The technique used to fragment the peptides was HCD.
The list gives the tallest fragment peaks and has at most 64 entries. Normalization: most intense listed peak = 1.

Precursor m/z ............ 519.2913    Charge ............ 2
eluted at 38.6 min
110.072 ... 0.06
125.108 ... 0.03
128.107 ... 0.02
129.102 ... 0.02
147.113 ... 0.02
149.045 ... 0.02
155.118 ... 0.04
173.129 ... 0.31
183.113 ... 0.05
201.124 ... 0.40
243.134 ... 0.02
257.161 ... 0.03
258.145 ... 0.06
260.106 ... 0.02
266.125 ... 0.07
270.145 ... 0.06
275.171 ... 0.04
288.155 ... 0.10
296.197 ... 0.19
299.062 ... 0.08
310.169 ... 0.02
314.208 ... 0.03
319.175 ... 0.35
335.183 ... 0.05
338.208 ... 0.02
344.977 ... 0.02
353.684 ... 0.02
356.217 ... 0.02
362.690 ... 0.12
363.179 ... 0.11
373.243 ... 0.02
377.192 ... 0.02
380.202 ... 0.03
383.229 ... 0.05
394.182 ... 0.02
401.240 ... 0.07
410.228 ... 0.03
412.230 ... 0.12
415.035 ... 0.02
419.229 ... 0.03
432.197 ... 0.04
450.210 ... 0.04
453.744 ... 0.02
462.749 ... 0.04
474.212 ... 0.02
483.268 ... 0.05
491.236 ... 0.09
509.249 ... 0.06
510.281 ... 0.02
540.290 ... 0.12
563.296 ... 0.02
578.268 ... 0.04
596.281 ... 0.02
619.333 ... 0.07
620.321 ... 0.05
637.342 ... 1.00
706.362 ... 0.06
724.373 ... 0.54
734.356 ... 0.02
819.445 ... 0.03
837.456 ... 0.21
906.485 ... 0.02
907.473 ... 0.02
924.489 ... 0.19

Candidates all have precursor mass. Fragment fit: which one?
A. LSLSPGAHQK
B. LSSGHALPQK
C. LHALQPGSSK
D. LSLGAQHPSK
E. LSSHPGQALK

The peptide is LSLSPGAHQK (A).

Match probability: 99%
Peaks accounted for:
* 147.113 = y1
* 275.171 = y2
* 412.230 = y3
* 483.268 = y4
* 540.290 = y5
* 637.342 = y6
* 319.175 = y6^2
* 724.373 = y7
* 362.690 = y7^2
* 837.456 = y8
* 419.229 = y8^2
* 924.489 = y9
* 462.749 = y9^2
* 201.124 = b2
* 314.208 = b3
* 401.240 = b4
* 129.102 = y1-H2O
* 257.161 = y2-H2O
* 258.145 = y2-NH3
* 620.321 = y6-NH3
* 706.362 = y7-H2O
* 353.684 = y7-H2O^2
* 819.445 = y8-H2O
* 410.228 = y8-H2O^2
* 906.485 = y9-H2O
* 453.744 = y9-H2O^2
* 183.113 = b2-H2O
* 296.197 = b3-H2O
* 383.229 = b4-H2O
* 173.129 = a2
* 373.243 = a4
* 510.281 = parent-H2O^2
* 266.125 = HQ internal
* 270.145 = SLS-H2O internal
* 288.155 = SLS internal
* 363.179 = PGAH internal
* 394.182 = GAHQ internal
* 491.236 = PGAHQ internal
* 110.072 = imm(H)